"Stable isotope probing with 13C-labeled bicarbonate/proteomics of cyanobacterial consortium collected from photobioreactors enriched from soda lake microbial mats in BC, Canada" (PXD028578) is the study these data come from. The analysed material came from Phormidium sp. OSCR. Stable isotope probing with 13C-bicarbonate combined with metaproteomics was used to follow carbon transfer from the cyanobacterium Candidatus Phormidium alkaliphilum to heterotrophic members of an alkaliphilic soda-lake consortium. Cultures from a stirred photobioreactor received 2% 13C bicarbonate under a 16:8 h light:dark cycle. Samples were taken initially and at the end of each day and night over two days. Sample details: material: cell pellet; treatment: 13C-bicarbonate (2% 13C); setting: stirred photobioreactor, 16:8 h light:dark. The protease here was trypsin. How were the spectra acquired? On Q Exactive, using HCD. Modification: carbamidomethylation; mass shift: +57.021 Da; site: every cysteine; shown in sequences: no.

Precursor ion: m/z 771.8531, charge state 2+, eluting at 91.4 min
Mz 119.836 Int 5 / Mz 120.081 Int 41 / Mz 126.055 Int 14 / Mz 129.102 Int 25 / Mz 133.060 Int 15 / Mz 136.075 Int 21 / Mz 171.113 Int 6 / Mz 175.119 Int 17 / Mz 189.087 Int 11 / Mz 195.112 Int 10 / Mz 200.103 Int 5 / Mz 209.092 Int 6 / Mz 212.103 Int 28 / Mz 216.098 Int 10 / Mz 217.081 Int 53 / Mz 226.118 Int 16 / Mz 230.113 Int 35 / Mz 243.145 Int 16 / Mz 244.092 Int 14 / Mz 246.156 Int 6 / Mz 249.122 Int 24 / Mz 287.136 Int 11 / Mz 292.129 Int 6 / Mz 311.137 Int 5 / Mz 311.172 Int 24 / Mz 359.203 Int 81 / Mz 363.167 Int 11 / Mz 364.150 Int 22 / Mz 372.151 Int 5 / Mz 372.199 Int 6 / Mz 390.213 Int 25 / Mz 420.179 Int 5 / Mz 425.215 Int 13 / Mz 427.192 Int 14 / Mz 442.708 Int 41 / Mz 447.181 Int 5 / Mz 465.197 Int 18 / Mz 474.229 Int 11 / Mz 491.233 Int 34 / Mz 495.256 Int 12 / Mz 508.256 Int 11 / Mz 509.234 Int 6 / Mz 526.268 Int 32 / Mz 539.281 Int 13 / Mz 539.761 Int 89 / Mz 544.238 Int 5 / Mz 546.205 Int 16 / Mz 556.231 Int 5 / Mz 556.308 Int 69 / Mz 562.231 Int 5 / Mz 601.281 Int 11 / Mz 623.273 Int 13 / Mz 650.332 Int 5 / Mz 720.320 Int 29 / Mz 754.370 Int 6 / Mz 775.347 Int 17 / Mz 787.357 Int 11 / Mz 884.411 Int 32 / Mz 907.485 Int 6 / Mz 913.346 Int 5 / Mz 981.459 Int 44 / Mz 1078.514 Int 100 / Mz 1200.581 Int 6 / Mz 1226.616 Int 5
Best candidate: SEFTPPPPTDDPSR - 90%
Formula: C67H99N17O25
Calculated mass: 1541.6998 Da
Cleavages seen: 9 of 13
Neutral mass: 1541.692 Da
Labelled peaks: 120.08: immonium F, 175.12: y1, 189.09: a2, 195.11: PP internal, 217.08: b2, 249.12: FT internal, 359.20: y3, 364.15: b3, 442.71: y8++, 465.20: b4, 474.23: y4, 491.23: y9++, 539.76: y10++, 544.24: b5-H2O, 787.36: y7, 884.41: y8, 981.46: y9, 1078.51: y10